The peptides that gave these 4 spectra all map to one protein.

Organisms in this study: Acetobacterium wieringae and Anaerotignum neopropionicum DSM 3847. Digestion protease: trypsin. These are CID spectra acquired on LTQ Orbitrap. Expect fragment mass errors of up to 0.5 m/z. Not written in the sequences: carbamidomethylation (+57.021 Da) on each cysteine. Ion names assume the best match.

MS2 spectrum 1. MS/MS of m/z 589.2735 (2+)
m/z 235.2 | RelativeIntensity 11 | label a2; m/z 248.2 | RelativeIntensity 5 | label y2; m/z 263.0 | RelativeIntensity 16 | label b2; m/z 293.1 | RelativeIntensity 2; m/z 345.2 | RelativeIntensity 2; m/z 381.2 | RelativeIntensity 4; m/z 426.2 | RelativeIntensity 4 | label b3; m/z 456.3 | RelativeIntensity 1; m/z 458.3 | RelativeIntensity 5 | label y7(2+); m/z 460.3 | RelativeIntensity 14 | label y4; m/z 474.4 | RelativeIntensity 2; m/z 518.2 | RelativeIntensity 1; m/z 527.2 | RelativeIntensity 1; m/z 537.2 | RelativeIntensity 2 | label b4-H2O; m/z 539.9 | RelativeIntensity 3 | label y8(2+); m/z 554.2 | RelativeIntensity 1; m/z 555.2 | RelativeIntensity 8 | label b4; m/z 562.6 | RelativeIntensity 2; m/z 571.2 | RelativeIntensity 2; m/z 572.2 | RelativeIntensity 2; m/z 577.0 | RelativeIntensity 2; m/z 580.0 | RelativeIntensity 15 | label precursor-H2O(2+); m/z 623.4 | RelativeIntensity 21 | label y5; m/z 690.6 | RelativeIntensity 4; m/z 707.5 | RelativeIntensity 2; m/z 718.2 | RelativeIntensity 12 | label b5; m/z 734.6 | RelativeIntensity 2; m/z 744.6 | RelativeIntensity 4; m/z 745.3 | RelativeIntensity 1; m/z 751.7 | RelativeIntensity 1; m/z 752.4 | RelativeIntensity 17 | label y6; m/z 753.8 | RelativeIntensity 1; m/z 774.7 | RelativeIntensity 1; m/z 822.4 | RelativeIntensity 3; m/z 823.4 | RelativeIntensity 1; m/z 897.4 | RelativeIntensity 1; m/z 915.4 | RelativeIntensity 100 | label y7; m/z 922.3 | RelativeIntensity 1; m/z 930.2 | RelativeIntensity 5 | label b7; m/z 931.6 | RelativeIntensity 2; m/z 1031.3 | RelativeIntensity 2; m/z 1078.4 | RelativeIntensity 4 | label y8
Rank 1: VYYEYPDTK (prob. 99%)

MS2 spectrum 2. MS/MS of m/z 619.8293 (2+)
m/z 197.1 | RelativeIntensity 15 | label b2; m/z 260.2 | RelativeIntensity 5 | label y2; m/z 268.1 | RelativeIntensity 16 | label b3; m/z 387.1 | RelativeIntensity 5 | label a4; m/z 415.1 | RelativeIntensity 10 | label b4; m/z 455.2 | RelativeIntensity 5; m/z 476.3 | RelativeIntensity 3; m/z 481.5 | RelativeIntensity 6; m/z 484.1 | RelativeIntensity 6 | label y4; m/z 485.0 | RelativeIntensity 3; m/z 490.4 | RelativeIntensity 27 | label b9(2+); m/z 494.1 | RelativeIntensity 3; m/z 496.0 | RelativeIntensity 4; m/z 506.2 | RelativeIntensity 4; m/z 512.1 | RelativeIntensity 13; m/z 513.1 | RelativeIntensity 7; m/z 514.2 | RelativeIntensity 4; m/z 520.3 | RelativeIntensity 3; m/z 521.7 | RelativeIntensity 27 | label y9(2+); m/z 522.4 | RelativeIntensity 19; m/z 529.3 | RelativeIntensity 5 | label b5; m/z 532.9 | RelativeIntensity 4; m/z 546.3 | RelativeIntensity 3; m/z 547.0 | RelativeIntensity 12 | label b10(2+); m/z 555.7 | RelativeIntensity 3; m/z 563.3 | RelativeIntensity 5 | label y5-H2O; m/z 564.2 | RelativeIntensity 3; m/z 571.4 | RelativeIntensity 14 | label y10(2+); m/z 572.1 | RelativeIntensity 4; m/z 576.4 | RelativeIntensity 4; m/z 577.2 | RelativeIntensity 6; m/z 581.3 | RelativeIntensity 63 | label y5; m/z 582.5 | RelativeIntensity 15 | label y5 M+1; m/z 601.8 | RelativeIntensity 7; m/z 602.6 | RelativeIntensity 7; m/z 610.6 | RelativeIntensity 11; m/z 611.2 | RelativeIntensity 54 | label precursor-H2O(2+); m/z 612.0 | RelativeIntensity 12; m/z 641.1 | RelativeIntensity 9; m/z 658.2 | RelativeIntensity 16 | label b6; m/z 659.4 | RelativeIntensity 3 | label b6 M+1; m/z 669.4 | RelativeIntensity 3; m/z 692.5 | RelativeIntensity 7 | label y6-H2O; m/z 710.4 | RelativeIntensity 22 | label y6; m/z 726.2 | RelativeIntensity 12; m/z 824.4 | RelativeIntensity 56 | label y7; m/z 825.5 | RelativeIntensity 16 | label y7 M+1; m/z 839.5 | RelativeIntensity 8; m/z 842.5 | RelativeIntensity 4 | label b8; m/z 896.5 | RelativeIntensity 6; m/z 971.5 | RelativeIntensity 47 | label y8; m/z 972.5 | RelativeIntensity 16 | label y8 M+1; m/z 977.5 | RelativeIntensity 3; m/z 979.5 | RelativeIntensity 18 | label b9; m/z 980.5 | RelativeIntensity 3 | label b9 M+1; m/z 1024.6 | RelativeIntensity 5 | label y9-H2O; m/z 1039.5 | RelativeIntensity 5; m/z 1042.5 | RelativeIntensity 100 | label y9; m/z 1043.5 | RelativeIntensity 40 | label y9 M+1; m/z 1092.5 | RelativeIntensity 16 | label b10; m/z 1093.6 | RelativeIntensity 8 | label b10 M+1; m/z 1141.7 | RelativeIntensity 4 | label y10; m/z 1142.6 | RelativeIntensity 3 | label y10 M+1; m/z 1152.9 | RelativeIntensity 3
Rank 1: PVAFNEPSHIK (prob. 99%)

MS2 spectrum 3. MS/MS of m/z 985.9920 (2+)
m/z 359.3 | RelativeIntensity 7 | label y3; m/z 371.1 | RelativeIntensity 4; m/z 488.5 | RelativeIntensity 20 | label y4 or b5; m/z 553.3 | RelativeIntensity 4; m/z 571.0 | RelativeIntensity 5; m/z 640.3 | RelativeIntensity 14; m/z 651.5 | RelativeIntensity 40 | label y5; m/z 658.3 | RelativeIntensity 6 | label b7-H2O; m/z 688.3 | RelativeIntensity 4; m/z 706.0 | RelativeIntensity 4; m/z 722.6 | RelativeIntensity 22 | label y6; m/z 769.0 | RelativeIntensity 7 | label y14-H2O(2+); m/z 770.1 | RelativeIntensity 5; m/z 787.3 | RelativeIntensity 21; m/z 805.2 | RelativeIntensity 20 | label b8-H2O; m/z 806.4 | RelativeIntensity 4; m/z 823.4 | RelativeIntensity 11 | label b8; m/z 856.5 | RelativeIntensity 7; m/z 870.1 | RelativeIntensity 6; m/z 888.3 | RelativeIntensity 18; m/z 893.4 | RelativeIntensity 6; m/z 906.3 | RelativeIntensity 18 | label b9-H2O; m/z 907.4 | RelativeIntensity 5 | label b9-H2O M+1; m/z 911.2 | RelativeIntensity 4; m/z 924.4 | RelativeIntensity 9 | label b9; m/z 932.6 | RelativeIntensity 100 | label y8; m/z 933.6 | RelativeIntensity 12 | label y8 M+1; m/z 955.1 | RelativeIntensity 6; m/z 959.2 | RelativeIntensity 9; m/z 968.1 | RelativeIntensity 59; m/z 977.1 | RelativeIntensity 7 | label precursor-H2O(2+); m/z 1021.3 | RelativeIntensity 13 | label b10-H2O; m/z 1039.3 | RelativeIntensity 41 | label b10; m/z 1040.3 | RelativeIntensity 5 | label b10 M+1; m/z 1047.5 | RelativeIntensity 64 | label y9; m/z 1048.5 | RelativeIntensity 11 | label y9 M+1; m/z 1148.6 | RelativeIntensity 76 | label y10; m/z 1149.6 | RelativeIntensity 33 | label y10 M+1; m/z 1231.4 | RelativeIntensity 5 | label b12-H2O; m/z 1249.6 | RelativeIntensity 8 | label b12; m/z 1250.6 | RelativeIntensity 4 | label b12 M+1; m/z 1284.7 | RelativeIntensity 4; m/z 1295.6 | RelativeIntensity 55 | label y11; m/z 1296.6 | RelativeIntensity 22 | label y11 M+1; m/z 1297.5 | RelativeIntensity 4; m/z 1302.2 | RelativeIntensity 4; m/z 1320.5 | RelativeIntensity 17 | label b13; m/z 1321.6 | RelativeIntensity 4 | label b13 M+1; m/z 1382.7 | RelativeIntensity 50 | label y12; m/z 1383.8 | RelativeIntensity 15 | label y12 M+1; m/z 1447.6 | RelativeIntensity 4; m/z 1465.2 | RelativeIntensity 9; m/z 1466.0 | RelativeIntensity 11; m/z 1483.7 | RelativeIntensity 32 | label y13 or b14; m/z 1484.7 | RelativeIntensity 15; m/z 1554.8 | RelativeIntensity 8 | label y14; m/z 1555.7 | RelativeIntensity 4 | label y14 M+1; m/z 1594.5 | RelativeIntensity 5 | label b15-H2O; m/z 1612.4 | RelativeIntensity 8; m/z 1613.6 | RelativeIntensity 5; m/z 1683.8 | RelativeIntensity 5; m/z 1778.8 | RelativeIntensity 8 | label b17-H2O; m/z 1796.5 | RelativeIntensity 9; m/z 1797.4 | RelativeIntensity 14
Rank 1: VSTEATSFTDPLAYEAIR (prob. 99%)

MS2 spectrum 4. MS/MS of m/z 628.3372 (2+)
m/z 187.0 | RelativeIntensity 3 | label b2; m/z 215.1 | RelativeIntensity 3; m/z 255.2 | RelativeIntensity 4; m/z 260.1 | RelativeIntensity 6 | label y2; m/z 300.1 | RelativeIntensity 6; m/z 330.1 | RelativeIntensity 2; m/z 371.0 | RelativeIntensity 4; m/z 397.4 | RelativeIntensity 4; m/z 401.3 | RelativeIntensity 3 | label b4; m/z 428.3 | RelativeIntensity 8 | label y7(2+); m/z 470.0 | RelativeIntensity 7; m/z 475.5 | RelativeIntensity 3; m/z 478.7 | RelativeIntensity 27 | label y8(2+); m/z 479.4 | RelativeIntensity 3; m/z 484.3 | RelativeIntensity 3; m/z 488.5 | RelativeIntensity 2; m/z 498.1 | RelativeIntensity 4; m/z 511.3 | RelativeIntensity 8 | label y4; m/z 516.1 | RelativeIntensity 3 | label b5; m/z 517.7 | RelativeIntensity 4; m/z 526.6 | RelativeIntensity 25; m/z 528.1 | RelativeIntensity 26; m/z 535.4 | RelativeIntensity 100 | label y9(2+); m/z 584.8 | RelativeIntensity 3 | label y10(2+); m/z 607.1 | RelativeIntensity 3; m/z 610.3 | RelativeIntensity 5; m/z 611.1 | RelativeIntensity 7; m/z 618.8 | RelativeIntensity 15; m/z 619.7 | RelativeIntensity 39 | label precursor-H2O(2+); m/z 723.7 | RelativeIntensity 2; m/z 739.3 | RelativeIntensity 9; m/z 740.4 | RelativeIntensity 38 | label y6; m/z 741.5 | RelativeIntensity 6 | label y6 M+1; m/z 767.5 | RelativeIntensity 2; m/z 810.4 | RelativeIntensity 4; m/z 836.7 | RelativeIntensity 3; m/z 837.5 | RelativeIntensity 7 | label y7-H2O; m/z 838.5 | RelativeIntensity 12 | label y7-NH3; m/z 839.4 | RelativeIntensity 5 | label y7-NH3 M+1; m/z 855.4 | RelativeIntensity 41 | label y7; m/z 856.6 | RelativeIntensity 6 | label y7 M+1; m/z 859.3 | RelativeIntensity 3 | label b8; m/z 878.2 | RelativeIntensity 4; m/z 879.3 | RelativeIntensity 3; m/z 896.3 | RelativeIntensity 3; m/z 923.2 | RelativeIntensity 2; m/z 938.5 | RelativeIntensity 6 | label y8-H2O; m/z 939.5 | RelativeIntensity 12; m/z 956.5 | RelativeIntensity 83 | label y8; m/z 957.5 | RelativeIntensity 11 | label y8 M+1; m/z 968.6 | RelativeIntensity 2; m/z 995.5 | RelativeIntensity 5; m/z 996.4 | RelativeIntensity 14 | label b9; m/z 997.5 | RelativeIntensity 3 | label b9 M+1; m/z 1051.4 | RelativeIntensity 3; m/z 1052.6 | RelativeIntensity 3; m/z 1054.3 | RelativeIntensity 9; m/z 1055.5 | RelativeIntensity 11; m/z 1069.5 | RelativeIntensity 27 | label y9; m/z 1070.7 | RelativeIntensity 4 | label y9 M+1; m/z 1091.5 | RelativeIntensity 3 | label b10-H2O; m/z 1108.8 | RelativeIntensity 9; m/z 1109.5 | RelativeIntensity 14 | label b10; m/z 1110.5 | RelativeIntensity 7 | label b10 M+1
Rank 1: SVITDTQNHIK (prob. 99%)

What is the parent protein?
Iron-containing alcohol dehydrogenase (FXB42_01820, A0A5D0WWM4, Acetobacterium wieringae).

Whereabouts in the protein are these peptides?
VYYEYPDTK (106-114), SVITDTQNHIK (149-159), VSTEATSFTDPLAYEAIR (203-220), PVAFNEPSHIK (227-237).

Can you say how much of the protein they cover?
13%, that is 49 of 385 residues.